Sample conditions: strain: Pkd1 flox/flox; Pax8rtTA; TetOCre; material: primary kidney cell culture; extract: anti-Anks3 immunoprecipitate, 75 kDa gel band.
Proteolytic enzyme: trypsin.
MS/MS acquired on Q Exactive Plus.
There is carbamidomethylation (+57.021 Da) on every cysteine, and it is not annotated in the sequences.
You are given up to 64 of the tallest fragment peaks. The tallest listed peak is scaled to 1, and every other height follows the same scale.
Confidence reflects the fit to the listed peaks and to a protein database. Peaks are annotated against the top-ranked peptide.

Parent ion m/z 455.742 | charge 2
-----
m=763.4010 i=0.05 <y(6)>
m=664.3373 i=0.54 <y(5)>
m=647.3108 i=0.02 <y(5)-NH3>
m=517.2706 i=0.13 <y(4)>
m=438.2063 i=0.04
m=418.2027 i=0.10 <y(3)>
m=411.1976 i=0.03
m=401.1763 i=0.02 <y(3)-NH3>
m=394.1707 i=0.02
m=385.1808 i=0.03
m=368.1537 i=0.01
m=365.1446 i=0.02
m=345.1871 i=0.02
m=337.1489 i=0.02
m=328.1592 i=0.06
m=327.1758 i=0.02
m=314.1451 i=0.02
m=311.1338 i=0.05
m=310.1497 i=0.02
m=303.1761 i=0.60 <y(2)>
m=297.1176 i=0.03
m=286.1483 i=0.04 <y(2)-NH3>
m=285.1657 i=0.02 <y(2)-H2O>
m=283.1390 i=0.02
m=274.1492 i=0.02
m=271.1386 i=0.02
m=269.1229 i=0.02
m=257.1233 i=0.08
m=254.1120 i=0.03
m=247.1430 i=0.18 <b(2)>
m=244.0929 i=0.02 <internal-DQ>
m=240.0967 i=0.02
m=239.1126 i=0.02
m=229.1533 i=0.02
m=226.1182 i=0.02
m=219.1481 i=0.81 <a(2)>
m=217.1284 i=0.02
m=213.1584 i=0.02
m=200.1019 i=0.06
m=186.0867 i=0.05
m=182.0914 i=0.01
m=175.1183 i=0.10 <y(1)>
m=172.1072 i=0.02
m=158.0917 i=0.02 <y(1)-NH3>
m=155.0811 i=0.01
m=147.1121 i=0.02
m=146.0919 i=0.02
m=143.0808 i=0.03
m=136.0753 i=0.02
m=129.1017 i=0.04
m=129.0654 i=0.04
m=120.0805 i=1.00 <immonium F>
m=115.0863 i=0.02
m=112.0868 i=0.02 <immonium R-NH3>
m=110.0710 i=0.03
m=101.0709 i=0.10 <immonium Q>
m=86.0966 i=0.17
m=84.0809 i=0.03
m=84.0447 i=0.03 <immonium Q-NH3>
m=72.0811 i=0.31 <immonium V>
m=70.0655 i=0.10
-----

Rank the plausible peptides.
  FVFVDQR: 0.99

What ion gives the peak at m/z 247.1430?
m/z 247.1430 is assigned as b(2), that is, the first 2 residues (FV), charge 1+.

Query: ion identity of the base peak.
The signal at m/z 120.0805 corresponds to immonium F, namely the immonium ion of phenylalanine.

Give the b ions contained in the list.
b2.

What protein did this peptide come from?
Basic helix-loop-helix ARNT-like protein 1 (Bmal1, Q9WTL8), residues 356 to 362 (other genes whose proteins hold it: 2).